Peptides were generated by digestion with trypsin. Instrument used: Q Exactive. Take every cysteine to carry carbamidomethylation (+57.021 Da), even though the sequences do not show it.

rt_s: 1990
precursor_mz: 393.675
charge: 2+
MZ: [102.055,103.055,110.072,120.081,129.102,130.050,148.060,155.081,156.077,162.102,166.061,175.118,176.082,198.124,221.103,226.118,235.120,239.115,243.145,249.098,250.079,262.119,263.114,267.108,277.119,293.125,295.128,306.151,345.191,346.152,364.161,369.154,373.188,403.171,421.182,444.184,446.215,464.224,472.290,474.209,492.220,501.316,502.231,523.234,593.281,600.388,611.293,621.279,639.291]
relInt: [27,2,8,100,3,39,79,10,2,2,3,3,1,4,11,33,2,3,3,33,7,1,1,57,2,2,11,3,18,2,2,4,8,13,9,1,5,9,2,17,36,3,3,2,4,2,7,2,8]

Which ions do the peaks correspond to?
148.060 -> y1, 295.128 -> y2, 267.108 -> b2, 364.161 -> b3, 421.182 -> b4, 492.220 -> b5, 639.291 -> b6, 130.050 -> y1-H2O, 277.119 -> y2-H2O, 502.231 -> y5-H2O, 249.098 -> b2-H2O, 346.152 -> b3-H2O, 403.171 -> b4-H2O, 474.209 -> b5-H2O, 621.279 -> b6-H2O, 102.055 -> a1, 239.115 -> a2, 464.224 -> a5, 611.293 -> a6, 155.081 -> int PG, 226.118 -> int PGA, 235.120 -> int HP, 373.188 -> int PGAF, 110.072 -> immonium H, 120.081 -> immonium F

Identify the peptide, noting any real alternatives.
{"EHPGAFE": "near certain, 99%"}